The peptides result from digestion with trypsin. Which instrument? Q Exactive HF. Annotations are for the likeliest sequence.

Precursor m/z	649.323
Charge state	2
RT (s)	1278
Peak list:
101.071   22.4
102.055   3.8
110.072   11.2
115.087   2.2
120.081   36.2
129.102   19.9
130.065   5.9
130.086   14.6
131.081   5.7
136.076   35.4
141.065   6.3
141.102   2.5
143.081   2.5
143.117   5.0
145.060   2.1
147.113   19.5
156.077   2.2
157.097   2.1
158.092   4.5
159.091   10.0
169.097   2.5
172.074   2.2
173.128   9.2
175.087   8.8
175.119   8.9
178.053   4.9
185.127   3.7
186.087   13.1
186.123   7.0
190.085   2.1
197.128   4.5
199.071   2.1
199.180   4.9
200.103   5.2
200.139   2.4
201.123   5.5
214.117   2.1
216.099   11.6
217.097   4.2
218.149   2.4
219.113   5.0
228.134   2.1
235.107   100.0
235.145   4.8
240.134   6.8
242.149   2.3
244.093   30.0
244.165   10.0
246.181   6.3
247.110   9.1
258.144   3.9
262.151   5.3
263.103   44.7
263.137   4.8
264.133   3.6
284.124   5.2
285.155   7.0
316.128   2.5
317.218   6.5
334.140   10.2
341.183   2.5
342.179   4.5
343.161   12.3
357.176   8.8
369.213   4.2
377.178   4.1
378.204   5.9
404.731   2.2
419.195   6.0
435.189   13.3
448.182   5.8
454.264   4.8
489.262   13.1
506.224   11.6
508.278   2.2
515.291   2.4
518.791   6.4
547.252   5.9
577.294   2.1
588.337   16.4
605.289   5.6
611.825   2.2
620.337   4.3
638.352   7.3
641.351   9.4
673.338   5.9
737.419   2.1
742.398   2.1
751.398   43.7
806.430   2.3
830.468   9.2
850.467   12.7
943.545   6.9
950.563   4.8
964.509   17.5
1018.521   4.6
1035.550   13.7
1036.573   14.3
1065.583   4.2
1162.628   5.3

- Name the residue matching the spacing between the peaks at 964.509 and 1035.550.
  For a gap of 71.041, the match is alanine (A), with residue mass 71.037.

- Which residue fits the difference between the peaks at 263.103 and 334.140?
  The interval measures 71.037 and matches alanine (A), residue mass 71.037.

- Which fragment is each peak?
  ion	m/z
y1	147.113
y2	246.181
y3	317.218
y4	489.262
y5	588.337
y6	751.398
y7	850.467
y8	964.509
y9	1035.550
b2	263.103
b3	334.140
b4	448.182
b5	547.252
y1-18	129.102
y1-17	130.086
y9-17	1018.521
b3-18	316.128
a2	235.107
internal AN-28	158.092
internal AN	186.087
internal NV-28	186.123
internal NV	214.117
internal D[+57.0215]A-28	216.099
internal FA	219.113
internal VY-28	235.145
internal D[+57.0215]A	244.093
internal VY	263.137
internal ANV	285.155
internal VD[+57.0215]A	343.161
internal YVD[+57.0215]	435.189
internal YVD[+57.0215]A	506.224
imm(F)	120.081
imm(Y)	136.076

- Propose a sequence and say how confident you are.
  DFANVYVD[+57.0215]AVK
Conf.: 90%

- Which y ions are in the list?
  y1, y2, y3, y4, y5, y6, y7, y8 and y9.

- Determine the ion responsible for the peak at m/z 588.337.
  m/z: 588.337 | Ion: y5 | Description: the last 5 residues (VDAVK), charge 1+

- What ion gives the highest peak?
  You are looking at a2 at m/z 235.107, which corresponds to the first 2 residues (DF), charge 1+, minus CO.